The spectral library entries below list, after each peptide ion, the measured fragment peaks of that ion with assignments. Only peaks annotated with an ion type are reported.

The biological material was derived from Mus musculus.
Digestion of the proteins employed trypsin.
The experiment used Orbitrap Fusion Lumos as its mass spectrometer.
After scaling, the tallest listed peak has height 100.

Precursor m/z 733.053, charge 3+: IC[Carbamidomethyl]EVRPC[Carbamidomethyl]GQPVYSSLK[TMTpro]
136.075; 35% (immonium Y)
274.122; 12% (b2)
305.214; 17% (whole tag)
403.164; 10% (b3)
451.319; 73% (y1)
564.404; 23% (y2)
651.435; 25% (y3)
658.333; 16% (b5)
738.467; 37% (y4)
901.529; 27% (y5)
972.437; 14% (b8)
1072.500; 69% (a9)
1100.495; 100% (b9)
1197.542; 9% (b10)
1268.620; 26% (a11)
1296.615; 9% (b11)
Probability correct: 0.99

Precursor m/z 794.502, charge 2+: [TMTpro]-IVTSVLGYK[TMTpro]
136.075; 32% (immonium Y)
173.128; 14% (internal VT-CO)
201.123; 10% (internal VT)
305.214; 61% (whole tag)
390.303; 42% (a1)
418.298; 86% (b1)
451.319; 100% (y1)
517.366; 40% (b2)
614.382; 21% (y2)
618.413; 24% (b3)
671.403; 43% (y3)
687.435; 18% (b4-H2O)
705.445; 28% (b4)
776.518; 11% (a5)
784.487; 40% (y4)
786.502; 15% (b5-H2O)
804.512; 24% (b5)
883.553; 9% (y5)
917.596; 21% (b6)
970.586; 9% (y6)
974.618; 17% (b7)
1071.633; 13% (y7)
1170.699; 19% (y8)
Probability correct: 0.99

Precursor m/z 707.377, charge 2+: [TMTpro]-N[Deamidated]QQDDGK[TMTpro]
305.214; 48% (whole tag)
420.241; 100% (b1)
451.319; 32% (y1)
508.340; 90% (y2)
520.303; 16% (a2)
548.299; 33% (b2)
623.367; 42% (y3)
648.364; 10% (a3)
676.359; 20% (b3)
738.395; 20% (y4)
791.385; 37% (b4)
866.453; 11% (y5)
906.411; 59% (b5)
976.501; 11% (y6-H2O)
977.484; 13% (y6-NH3)
994.510; 19% (y6)
Probability correct: 0.99